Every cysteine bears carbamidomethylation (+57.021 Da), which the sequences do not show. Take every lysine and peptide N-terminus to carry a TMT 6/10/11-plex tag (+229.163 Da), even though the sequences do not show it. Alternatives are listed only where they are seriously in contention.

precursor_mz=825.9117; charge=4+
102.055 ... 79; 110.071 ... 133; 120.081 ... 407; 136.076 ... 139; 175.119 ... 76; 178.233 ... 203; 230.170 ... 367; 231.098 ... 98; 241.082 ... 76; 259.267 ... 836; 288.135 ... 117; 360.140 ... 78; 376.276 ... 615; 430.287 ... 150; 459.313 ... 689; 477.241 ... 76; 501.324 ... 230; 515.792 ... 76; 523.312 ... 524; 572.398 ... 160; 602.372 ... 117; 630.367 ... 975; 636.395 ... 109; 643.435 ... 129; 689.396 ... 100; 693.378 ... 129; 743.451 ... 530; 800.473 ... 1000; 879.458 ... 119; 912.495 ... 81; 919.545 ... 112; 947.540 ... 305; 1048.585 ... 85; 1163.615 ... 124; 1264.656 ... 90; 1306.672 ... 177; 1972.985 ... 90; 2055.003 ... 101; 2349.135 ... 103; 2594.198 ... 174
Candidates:
1. SLAEIGFTEEIEETGHTFEEN[Deamidated]AIM[Oxidation]K - 65%
2. SLAEIGFTEEIEETGHTFEENAIM[Oxidation]K selected as M+1 - 20%
The 1 Da shift has two readings: isotope or deamidation.
What each peak is (best match):
- 800.473: b(6)
- 630.367: b(4)
- 459.313: y(2)-CH4SO
- 376.276: y(1)
- 743.451: b(5)
- 523.312: y(2)
- 120.081: Imm-F
- 230.170: whole tag
- 947.540: b(7)
- 501.324: b(3)
- 1306.672: b(10)
- 2594.198: b(21)
- 572.398: y(3)-CH4SO
- 430.287: b(2)
- 110.071: Imm-H
- 643.435: y(4)-CH4SO
- 1163.615: y(8)-CH4SO
- 602.372: a(4)
- 919.545: a(7)
- 636.395: y(3)
- 231.098: TE internal
- 1264.656: y(9)-CH4SO
- 1972.985: b(16)
- 1048.585: b(8)
- 102.055: Imm-E
- 360.140: TEE internal

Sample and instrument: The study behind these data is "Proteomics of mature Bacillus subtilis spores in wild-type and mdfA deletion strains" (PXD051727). Species of origin: Bacillus subtilis PY79. Recorded for this sample: strain: PY79; material: mature spores; extract: high pH reversed-phase peptide fraction; fraction: 2. Digestion of the proteins employed trypsin. The peptides were measured on Orbitrap Fusion.